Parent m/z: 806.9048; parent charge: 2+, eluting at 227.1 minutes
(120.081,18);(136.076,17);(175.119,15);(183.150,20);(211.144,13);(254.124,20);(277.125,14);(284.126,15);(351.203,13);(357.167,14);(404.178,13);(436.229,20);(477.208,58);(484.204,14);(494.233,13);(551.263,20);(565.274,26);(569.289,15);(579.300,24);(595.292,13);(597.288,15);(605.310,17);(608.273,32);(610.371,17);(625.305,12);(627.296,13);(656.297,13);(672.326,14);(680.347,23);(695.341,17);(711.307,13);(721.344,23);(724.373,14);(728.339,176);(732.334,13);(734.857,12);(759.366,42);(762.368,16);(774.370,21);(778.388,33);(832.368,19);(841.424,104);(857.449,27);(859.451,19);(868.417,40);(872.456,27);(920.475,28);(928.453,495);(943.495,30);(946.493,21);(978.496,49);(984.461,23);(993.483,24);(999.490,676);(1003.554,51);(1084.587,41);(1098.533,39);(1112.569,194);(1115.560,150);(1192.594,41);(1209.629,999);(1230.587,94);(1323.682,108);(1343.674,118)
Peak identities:
175.119  y1
494.233  y3
565.274  y4
728.339  y5
841.424  y6
928.453  y7
999.490  y8
1112.569  y9
1209.629  y10
1323.682  y11
404.178  b4
477.208  y3-NH3
711.307  y5-NH3
1192.594  y10-NH3
484.204  b5-NH3
597.288  b6-NH3
183.150  PI-CO internal
211.144  PI internal
136.076  Imm-Y
Top hit: TSTNPIASIYAW[+31.9898]TR
How sure: high, 90%
Also possible: none found
Molecular formula: C71H109N19O24
Backbone bonds with an ion: 10 of 13
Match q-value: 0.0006
Protein: isocitrate dehydrogenase (NADP(+)) (BN1205_086250, A0A0F7UZR3)
Residues: 502-515
Order not fixed by the main ion series: T1-T3, W12-T13

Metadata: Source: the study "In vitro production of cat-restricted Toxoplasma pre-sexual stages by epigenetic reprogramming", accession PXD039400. The study's record names Homo sapiens and Toxoplasma gondii RH. Conditions of this sample: strain: RH AP2XII-1 mAID / AP2XI-2 mAID; material: infected human foreskin fibroblast cells; genotype: AP2XII-1 and AP2XI-2 conditional double knockdown (auxin-inducible degron); treatment: indole-3-acetic acid (AP2 depletion); time: 48 h; medium: DMEM with 10% fetal bovine serum. Digestion of the proteins employed trypsin. The instrument used was Q Exactive HF.